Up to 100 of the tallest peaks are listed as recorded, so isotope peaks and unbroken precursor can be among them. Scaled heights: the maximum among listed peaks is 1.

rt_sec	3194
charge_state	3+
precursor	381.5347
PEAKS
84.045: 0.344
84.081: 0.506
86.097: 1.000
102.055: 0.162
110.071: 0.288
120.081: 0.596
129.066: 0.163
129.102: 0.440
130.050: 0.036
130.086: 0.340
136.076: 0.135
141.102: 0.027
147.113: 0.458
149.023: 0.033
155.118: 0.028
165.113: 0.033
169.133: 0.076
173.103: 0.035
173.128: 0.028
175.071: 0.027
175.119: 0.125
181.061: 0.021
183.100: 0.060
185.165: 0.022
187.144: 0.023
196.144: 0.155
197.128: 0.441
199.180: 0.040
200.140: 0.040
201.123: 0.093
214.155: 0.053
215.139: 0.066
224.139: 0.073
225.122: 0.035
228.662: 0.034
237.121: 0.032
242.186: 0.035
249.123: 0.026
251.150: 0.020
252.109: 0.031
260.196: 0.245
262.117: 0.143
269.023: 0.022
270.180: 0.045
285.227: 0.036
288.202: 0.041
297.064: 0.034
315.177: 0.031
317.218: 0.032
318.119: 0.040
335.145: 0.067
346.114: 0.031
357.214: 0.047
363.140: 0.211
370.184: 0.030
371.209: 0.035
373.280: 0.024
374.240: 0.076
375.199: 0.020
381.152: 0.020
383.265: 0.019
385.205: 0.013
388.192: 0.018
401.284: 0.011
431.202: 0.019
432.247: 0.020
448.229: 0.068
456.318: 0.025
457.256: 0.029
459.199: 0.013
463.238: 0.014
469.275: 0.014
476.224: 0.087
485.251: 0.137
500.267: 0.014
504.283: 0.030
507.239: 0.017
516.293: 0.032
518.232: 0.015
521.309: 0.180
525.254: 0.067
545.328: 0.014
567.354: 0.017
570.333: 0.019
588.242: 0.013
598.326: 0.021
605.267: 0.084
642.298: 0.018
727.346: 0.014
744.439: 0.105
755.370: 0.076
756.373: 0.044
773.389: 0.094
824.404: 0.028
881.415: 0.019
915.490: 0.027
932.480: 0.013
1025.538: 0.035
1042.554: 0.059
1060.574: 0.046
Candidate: ENHIEM(+15.99)LLK
Confidence: 90%
Monoisotopic mass: 1141.5801 Da
Precursor error: +1.9 ppm
Share of listed intensity explained: 49%
Backbone bonds with an ion: 3 of 8
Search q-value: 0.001
Observed mass: 1141.582 Da
Order not shown by the fragments: E1-M6
Peak assignments: 86.097 is immonium L/I | 84.081 is immonium K-NH3 | 147.113 is y1 | 129.102 is y1-H2O | 84.045 is immonium E-H2O | 130.086 is y1-NH3 | 110.071 is immonium H | 260.196 is y2 | 363.140 is b3-H2O | 102.055 is a1 | 744.439 is y6-H2O | 476.224 is b4-H2O | 605.267 is b5-H2O | 242.186 is y2-H2O | 456.318 is y4-CH4SO | 373.280 is y3 | 187.144 is y3++ | 932.480 is b8-CH4SO

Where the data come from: Sample organism: Schistosoma mansoni. Recorded for this sample: material: male head; time: adult, 45 days after mouse infection; sex: male. Digestion was done with trypsin.